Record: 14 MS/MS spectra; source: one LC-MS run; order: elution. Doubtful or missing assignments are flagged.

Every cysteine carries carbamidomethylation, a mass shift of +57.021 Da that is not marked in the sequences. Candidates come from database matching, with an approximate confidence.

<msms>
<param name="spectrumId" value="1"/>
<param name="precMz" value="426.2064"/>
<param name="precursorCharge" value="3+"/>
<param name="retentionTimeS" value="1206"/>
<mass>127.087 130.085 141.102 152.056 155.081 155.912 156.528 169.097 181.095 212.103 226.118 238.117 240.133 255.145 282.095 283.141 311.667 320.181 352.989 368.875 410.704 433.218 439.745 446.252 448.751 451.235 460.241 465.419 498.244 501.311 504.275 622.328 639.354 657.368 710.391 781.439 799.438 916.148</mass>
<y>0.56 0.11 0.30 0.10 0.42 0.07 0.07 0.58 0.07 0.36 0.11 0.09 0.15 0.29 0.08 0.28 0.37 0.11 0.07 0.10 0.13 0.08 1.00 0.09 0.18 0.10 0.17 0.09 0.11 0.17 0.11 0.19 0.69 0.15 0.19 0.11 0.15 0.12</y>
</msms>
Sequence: GPGAPAASS(+79.97)PTRK
Posterior probability: 75%
Other candidates: GPGAPAAS(+79.97)SPTRK (20%)
Peak annotations for the first candidate:
mz,ion
127.087,a2
130.085,y1-NH3
155.081,b2
212.103,b3
226.118,internal PGA
240.133,internal APA
255.145,a4
283.141,b4
433.218,b6-H2O
448.751,y9-H3PO4²⁺
451.235,b6
501.311,y4
657.368,y6-H3PO4
799.438,y8-H3PO4

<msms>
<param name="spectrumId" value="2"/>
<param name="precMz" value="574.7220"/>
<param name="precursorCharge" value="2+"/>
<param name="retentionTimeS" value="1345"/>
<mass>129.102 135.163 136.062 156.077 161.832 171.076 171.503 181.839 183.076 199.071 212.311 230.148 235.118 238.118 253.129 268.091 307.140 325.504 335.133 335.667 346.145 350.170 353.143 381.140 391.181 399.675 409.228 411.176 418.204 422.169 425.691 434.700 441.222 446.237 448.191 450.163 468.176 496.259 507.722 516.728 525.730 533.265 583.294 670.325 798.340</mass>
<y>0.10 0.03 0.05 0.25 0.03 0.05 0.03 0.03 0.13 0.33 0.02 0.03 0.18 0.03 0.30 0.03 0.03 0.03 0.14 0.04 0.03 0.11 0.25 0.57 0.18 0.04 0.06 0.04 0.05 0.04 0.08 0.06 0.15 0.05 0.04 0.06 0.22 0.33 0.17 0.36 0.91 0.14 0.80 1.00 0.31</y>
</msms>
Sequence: (-17.03)-QAS(+79.97)ESSSRPH
Posterior probability: 98%
Modifications: cyclisation to pyroglutamate on the N-terminus and phosphorylation on S3 | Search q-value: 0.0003
Peak annotations:
mz,ion
156.077,y1
183.076,b2
235.118,y2-H2O
253.129,y2
335.667,y6²⁺
381.140,b4-H3PO4
391.181,y7-H2O²⁺
399.675,b8-H3PO4²⁺
409.228,y3
418.204,internal SSSR
434.700,y8-H3PO4²⁺
468.176,b5-H3PO4
496.259,y4
525.730,precursor-H3PO4²⁺
583.294,y5
670.325,y6
798.340,b8-H3PO4

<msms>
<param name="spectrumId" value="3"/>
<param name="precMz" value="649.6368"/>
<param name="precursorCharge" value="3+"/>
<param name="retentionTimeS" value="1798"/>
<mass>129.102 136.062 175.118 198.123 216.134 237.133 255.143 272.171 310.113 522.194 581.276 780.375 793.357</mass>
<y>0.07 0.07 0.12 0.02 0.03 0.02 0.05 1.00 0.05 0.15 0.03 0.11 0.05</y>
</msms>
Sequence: KSSTVATLQGT(+79.97)PDHGDPR
Posterior probability: 40%
Other candidates: KSS(+79.97)TVATLQGTPDHGDPR (15%); KS(+79.97)STVATLQGTPDHGDPR (15%); KSST(+79.97)VATLQGTPDHGDPR (10%); another sequence or form (20%)
Peak annotations for the first candidate:
mz,ion
175.118,y1
198.123,b2-H2O
216.134,b2
255.143,y2-NH3
272.171,y2
310.113,internal DHG
522.194,internal PDHGD
581.276,y5
793.357,y7

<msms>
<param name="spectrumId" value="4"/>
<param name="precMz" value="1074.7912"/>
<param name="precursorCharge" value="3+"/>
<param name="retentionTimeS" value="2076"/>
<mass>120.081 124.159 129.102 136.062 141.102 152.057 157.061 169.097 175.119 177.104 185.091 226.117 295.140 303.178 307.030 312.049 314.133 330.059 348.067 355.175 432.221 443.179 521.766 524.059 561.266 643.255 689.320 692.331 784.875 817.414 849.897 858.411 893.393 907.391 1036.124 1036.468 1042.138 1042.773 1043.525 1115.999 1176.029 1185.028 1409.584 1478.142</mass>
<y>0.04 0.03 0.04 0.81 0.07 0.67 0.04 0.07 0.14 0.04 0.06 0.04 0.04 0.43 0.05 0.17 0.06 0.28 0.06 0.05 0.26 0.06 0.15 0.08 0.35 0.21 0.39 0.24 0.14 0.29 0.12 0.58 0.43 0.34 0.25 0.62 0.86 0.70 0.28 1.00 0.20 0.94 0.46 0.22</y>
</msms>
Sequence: APSEEELHGDQTDFGQGSQS(+79.97)PQKQEEQR
Posterior probability: 70%
Other candidates: APSEEELHGDQTDFGQGS(+79.97)QSPQKQEEQR (30%)
Peak annotations for the first candidate:
mz,ion
120.081,immonium F
141.102,a2
169.097,b2
175.119,y1
185.091,internal PS
226.117,internal PQ
303.178,y2
314.133,internal PSE
432.221,y3
443.179,internal PSEE
521.766,y8²⁺
561.266,y4
643.255,b6
689.320,y5
692.331,y12-H3PO4²⁺
784.875,y14-H3PO4²⁺
817.414,y6
858.411,y15-H3PO4²⁺
893.393,b8
907.391,y15²⁺
1042.138,precursor-H3PO4³⁺
1185.028,y21-H3PO4²⁺
1409.584,b13

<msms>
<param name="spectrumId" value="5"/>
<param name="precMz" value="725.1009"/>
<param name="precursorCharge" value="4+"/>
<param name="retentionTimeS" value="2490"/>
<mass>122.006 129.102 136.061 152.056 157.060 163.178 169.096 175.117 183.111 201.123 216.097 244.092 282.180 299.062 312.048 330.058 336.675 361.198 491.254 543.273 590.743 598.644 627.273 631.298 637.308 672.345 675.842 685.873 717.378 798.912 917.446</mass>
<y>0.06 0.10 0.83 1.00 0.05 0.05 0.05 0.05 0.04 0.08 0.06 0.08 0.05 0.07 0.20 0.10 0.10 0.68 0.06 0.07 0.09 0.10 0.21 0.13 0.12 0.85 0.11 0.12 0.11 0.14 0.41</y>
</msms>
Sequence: SSSPALKPKPNPPS(+79.97)PENTASSAPVDWR
Posterior probability: 40%
Other candidates: SSS(+79.97)PALKPKPNPPSPENTASSAPVDWR (25%); SS(+79.97)SPALKPKPNPPSPENTASSAPVDWR (15%); S(+79.97)SSPALKPKPNPPSPENTASSAPVDWR (10%)
Peak annotations for the first candidate:
mz,ion
157.060,b2-H2O
169.096,internal PA
175.117,y1
216.097,internal NT
244.092,b3-H2O
282.180,internal PAL
336.675,y5²⁺
361.198,y2
543.273,b6
637.308,b18³⁺
672.345,y5
685.873,b14-H3PO4²⁺
798.912,b16-H3PO4²⁺
917.446,y8

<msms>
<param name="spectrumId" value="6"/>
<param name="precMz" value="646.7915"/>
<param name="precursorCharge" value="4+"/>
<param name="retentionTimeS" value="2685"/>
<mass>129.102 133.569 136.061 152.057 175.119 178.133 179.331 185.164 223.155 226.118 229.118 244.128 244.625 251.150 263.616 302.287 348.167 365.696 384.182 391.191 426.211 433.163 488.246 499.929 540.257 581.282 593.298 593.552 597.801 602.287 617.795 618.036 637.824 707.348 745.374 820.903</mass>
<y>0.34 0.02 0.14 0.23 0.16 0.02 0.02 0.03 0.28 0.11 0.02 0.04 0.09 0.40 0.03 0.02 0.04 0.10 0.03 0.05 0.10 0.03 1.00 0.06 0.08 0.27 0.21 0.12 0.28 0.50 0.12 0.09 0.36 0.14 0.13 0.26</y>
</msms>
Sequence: HLDVDLDRQS(+79.97)LSS(+79.97)IDKNPSER
Posterior probability: 50%
Other candidates: HLDVDLDRQS(+79.97)LS(+79.97)SIDKNPSER (35%); HLDVDLDRQSLS(+79.97)S(+79.97)IDKNPSER (5%)
Peak annotations for the first candidate:
mz,ion
175.119,y1
223.155,a2
229.118,internal LD
244.128,y6³⁺
244.625,y4²⁺
251.150,b2
348.167,b3-H2O
365.696,y6²⁺
391.191,y3
488.246,y4
581.282,b10-H3PO4²⁺
602.287,y5
637.824,b11-H3PO4²⁺

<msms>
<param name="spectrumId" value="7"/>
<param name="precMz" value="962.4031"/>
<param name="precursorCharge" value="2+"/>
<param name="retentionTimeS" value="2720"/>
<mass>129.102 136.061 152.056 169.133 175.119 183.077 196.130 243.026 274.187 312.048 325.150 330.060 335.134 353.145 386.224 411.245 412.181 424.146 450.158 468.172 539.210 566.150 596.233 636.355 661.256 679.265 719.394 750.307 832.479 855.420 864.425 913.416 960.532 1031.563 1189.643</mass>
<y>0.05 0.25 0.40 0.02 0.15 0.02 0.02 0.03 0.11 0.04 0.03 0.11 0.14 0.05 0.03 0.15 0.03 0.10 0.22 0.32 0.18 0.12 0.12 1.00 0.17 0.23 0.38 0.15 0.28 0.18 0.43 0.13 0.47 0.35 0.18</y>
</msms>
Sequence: (-17.03)-QAST(+79.97)DAGTAGALT(+79.97)PQHVR
Posterior probability: 55%
Other candidates: (-17.03)-QAS(+79.97)TDAGTAGALT(+79.97)PQHVR (40%)
Peak annotations for the first candidate:
mz,ion
175.119,y1
183.077,b2
274.187,y2
353.145,b4-H3PO4
411.245,y3
468.172,b5-H3PO4
539.210,b6-H3PO4
566.150,b5
596.233,b7-H3PO4
636.355,y5
719.394,y6-H3PO4
832.479,y7-H3PO4
913.416,precursor-H3PO4²⁺
960.532,y9-H3PO4
1031.563,y10-H3PO4
1189.643,y12-H3PO4

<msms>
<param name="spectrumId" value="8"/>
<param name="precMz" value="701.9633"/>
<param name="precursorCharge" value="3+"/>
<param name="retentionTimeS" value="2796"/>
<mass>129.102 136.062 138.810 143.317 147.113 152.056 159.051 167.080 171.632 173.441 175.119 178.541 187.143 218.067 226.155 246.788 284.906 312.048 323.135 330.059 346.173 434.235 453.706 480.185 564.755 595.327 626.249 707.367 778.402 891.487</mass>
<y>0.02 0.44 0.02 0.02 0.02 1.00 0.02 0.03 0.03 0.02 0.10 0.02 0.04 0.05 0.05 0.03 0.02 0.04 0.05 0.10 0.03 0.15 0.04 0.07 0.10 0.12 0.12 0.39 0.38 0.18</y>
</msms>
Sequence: ANNS(+79.97)QEPS(+79.97)PQLASSVASTR
Posterior probability: 90%
Modifications: phosphorylation on S4 and phosphorylation on S8 | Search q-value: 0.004
Peak annotations:
mz,ion
175.119,y1
346.173,y3-NH3
434.235,y4
626.249,b6-H3PO4
707.367,y7
778.402,y8
891.487,y9

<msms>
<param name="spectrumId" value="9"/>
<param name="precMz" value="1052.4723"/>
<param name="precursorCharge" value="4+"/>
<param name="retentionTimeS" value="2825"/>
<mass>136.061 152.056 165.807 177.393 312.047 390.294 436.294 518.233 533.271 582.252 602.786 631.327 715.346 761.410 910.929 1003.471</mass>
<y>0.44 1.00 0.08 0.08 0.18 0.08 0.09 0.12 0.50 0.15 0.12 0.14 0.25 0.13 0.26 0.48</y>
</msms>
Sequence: VERLSS(+79.97)GPEQITLEASSTEGHPGAPS(+79.97)PQHTDQTEAFQK
Posterior probability: 25%
Other candidates: VERLS(+79.97)SGPEQITLEASSTEGHPGAPS(+79.97)PQHTDQTEAFQK (20%); another sequence or form (55%)
Peak annotations for the first candidate:
mz,ion
518.233,b9²⁺
533.271,b10-H3PO4²⁺
582.252,b10²⁺
602.786,y10²⁺
715.346,y12²⁺
761.410,b14-H3PO4²⁺
910.929,y17-H3PO4²⁺

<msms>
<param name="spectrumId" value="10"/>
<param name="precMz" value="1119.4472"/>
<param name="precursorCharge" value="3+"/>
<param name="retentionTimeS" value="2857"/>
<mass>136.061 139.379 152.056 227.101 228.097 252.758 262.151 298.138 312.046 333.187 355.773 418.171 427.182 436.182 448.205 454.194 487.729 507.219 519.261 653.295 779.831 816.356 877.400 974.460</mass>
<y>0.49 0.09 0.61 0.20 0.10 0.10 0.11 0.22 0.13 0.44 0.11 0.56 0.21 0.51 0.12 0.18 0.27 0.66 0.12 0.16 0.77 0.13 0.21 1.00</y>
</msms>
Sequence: (-17.03)-QPGSTAQYDAGAGSPEAEPTDSDS(+79.97)PPSSSADASR
Posterior probability: 60%
Other candidates: (-17.03)-QPGSTAQYDAGAGSPEAEPTDS(+79.97)DSPPSSSADASR (15%); (-17.03)-QPGSTAQYDAGAGSPEAEPT(+79.97)DSDSPPSSSADASR (10%); another sequence or form (15%)
Peak annotations for the first candidate:
mz,ion
227.101,internal PE
262.151,y2
298.138,internal PEA
333.187,y3
427.182,internal PEAE
436.182,b5-H2O
454.194,b5
487.729,y10²⁺
507.219,b6-H2O
519.261,y5
653.295,b7
779.831,y16-H3PO4²⁺
816.356,b8
877.400,y9
974.460,y10

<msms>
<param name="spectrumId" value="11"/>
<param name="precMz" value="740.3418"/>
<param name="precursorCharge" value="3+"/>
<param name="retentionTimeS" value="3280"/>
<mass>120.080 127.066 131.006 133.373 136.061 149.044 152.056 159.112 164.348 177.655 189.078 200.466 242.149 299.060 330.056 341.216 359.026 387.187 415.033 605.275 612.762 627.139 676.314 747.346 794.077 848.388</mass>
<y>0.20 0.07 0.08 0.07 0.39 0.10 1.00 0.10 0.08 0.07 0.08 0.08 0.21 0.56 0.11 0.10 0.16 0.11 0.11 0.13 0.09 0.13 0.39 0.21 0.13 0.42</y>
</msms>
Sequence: IQVQSSEAS(+79.97)FTLTAAAEEEK
Posterior probability: 30%
Other candidates: IQVQSSEASFT(+79.97)LTAAAEEEK (20%); IQVQS(+79.97)SEASFTLTAAAEEEK (20%); IQVQSS(+79.97)EASFTLTAAAEEEK (20%)
Peak annotations for the first candidate:
mz,ion
120.080,immonium F
242.149,b2
341.216,b3
387.187,y3-H2O
605.275,y5
676.314,y6
747.346,y7
848.388,y8

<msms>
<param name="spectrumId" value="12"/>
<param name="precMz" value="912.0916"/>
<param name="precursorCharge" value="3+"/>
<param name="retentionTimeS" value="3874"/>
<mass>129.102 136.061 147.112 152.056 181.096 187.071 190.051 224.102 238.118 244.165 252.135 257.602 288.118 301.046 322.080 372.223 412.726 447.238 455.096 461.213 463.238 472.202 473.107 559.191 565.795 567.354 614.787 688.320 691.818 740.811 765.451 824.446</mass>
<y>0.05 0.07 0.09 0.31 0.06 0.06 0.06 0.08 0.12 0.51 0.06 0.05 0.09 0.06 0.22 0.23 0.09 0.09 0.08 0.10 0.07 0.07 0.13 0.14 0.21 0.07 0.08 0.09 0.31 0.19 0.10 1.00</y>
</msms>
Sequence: ADTTTPTPTAILAPGS(+79.97)PAS(+79.97)PPGSLEPK
Posterior probability: 90%
Modifications: phosphorylation on S16 and phosphorylation on S19 | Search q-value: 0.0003
Peak annotations:
mz,ion
129.102,y1-H2O
147.112,y1
187.071,b2
244.165,y2
252.135,internal PPG
288.118,b3
322.080,internal PGS(+79.97)
412.726,y8²⁺
447.238,y9-H3PO4²⁺
472.202,b5-H2O
614.787,y12-H3PO4²⁺
688.320,b7
691.818,y14-H3PO4²⁺
740.811,y14²⁺
824.446,y8

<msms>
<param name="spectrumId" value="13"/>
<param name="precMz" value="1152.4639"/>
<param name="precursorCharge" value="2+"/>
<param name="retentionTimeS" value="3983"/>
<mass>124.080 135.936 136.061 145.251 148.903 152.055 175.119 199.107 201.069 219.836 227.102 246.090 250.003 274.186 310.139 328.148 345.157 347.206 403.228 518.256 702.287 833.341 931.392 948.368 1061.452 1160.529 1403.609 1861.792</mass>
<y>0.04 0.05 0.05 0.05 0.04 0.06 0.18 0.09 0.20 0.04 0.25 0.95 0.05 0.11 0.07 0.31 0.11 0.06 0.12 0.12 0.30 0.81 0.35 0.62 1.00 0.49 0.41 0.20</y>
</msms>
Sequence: MNVPETMNEVLDMS(+79.97)DDEVR
Posterior probability: 99%
Modifications: phosphorylation on S14
Peak annotations:
mz,ion
175.119,y1
199.107,internal PE-CO
227.102,internal PE
246.090,b2
274.186,y2
310.139,internal PET-H2O
328.148,internal PET
345.157,b3
403.228,y3
518.256,y4
833.341,y7-H3PO4
931.392,y16-H3PO4²⁺
948.368,y8-H3PO4
1061.452,y9-H3PO4
1160.529,y10-H3PO4
1403.609,y12-H3PO4
1861.792,y16-H3PO4

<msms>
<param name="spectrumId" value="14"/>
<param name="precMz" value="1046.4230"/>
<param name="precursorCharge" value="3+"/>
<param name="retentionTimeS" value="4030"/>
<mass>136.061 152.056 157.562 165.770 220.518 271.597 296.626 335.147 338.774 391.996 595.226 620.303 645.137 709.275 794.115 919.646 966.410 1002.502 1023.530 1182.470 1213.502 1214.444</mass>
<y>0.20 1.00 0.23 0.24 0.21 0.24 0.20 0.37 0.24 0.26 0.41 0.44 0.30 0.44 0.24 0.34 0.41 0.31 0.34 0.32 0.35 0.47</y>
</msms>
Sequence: SSSPPSLLDQLQMGCDGAS(+79.97)CGSLNMECR
Posterior probability: 20%
Other candidates: SSS(+79.97)PPSLLDQLQMGCDGASCGSLNMECR (20%); SSSPPS(+79.97)LLDQLQMGCDGASCGSLNMECR (5%); SS(+79.97)SPPSLLDQLQMGCDGASCGSLNMECR (5%); another sequence or form (50%)
Peak annotations for the first candidate:
mz,ion
335.147,y2
595.226,y4
709.275,y5
966.410,y8

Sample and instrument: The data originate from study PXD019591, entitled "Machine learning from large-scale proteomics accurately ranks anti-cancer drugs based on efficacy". The sample derives from Homo sapiens. Proteomic and phosphoproteomic profiling of a panel of AML, esophageal and hepatocellular carcinoma cell lines, each grown in three independent cultures, to train a machine learning model that ranks anti-cancer drugs by efficacy. Runs are basal profiles without drug treatment. Conditions of this sample: material: cancer cell line. Digestion was done with trypsin. Instrument of acquisition: Q Exactive Plus.